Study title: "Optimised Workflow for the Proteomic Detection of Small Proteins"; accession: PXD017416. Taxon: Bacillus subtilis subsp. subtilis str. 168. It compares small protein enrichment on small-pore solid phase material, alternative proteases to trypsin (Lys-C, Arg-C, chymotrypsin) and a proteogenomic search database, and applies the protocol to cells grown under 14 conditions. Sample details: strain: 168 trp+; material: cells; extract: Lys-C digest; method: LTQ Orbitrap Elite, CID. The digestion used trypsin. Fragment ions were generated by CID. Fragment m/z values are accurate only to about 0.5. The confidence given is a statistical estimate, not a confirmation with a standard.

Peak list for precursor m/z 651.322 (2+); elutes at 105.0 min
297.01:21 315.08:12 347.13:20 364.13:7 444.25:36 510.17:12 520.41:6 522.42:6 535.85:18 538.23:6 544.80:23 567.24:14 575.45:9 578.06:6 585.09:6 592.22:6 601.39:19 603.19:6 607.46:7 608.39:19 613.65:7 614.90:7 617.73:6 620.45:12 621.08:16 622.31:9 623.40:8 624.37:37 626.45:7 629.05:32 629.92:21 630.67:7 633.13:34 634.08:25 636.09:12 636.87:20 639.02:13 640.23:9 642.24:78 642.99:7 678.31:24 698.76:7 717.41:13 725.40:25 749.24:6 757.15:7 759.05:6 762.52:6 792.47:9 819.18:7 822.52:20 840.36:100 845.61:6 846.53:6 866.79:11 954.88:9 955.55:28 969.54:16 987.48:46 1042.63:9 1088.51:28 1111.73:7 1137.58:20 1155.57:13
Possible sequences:
  [Carbamyl]-GITFDTGGYSIK (0.90)
Matched intensity: 53% | Cleavages seen: 10 of 11 | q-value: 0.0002 | From protein: Probable cytosol aminopeptidase (pepA, O32106) | Order not shown by the fragments: S10-I11
Ions assigned: 315.08 is b3, 347.13 is y3, 444.25 is b4-18, 510.17 is y4, 544.80 is y10^2, 567.24 is y5, 601.39 is y11^2, 624.37 is y6, 642.24 is parent-18^2, 678.31 is b6, 717.41 is b7-18, 725.40 is y7, 792.47 is b8, 840.36 is y8, 955.55 is b9, 987.48 is y9, 1088.51 is y10, 1137.58 is b11-18, 1155.57 is b11